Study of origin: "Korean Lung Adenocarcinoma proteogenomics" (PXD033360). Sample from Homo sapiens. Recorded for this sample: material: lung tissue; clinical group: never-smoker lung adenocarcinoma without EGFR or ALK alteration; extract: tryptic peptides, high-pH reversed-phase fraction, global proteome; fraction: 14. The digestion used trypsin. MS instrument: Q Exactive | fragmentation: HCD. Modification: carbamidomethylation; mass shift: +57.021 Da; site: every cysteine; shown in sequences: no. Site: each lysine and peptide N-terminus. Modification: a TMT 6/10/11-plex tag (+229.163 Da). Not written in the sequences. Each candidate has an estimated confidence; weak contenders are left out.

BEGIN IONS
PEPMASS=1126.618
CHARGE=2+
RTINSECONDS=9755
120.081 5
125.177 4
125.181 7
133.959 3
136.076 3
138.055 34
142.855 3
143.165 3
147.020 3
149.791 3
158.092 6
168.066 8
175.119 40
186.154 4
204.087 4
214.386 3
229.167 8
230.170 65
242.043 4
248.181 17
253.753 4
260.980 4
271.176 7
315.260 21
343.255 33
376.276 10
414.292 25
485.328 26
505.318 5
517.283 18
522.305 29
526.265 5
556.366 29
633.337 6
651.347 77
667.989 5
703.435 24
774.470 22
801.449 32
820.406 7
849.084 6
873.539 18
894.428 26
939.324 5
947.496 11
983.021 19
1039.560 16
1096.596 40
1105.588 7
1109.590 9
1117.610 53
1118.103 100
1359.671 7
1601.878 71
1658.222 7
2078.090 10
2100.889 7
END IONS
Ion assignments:
175.119,y1 +R
522.305,y4 +YAL
651.347,y5 +E
894.428,y7 +QD
343.255,b1 +L
414.292,b2 +A
485.328,b3 +A
556.366,b4 +A
703.435,b5 +F
774.470,b6 +A
873.539,b7 +V
1601.878,b13
801.449,b13^2+
947.496,b15^2+ +EY
983.021,b16^2+ +A
1039.560,b17^2+ +L
158.092,y1-17
271.176,y2-17
633.337,y5-18
315.260,a1
1117.610,precursor-18^2+
1118.103,precursor-17^2+
120.081,F immonium
136.076,Y immonium
230.170,whole tag
First choice: LAAAFAVSRLEQDEYALR
Assignment confidence: firm, 99%
Modified residues: only the fixed ones; Chemical formula: C98[13C]4H163N26[15N]O30; Calculated monoisotopic mass: 2251.2164 Da; Intensity explained: 74%; Backbone bonds with an ion: 13 of 17; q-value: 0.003